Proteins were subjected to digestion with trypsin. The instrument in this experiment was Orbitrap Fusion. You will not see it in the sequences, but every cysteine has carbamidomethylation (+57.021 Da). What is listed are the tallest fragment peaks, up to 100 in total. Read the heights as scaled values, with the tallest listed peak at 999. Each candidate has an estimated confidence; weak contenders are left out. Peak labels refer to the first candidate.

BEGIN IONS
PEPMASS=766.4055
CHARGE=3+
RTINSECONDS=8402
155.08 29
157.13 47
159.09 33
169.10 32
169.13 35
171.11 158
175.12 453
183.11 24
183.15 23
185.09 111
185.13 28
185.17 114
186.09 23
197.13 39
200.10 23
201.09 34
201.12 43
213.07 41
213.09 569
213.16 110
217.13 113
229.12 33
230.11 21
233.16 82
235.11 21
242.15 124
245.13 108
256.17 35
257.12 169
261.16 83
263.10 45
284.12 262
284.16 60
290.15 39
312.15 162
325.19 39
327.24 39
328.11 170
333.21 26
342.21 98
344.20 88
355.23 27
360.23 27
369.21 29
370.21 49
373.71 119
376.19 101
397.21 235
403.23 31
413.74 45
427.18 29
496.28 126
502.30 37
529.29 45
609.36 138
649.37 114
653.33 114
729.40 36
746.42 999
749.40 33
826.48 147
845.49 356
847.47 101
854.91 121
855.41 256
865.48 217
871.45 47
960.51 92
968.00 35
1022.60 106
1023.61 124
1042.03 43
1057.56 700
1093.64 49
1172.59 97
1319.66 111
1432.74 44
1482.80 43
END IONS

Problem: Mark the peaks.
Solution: 175.12 -> y1; 290.15 -> y2; 403.23 -> y3; 502.30 -> y4; 649.37 -> y5; 325.19 -> y5 2+; 746.42 -> y6; 373.71 -> y6 2+; 845.49 -> y7; 960.51 -> y8; 1057.56 -> y9; 529.29 -> y9 2+; 1172.59 -> y10; 1319.66 -> y11; 1432.74 -> y12; 171.11 -> b2; 242.15 -> b3; 370.21 -> b5; 653.33 -> b8; 865.48 -> b10; 729.40 -> y6-NH3; 871.45 -> y15-H2O 2+; 847.47 -> b10-H2O; 342.21 -> a5; 169.10 -> int. AP; 169.13 -> int. VP-CO; 185.09 -> int. DP-CO; 185.17 -> int. LV-CO; 186.09 -> int. GAG; 197.13 -> int. VP; 200.10 -> int. AGA; 201.12 -> int. DL-CO; 213.09 -> int. DP; 213.16 -> int. LV; 217.13 -> int. PF-CO; 229.12 -> int. DL; 233.16 -> int. LF-CO; 235.11 -> int. FD-CO; 245.13 -> int. PF; 257.12 -> int. GAGA; 261.16 -> int. LF; 263.10 -> int. FD; 284.12 -> int. PAD; 312.15 -> int. PDV; 328.11 -> int. DPD; 344.20 -> int. VPF; 360.23 -> int. VLF; 376.19 -> int. LFD; 397.21 -> int. PADL; 496.28 -> int. PADLV; 609.36 -> int. PADLVL

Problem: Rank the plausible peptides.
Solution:
1) LGAGAPADLVLFDPDVPFVLDR 90%

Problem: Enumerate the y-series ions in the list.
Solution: y1, y2, y3, y4, y5, y6, y7, y8, y9, y10, y11 and y12.

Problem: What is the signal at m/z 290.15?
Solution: You are looking at y2 at m/z 290.15, which corresponds to the last 2 residues (DR), charge 1+.

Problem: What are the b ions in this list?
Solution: b2, b3, b5, b8 and b10.

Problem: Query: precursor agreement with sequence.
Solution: The deviation from the calculated m/z of 766.4107 is -6.8 ppm.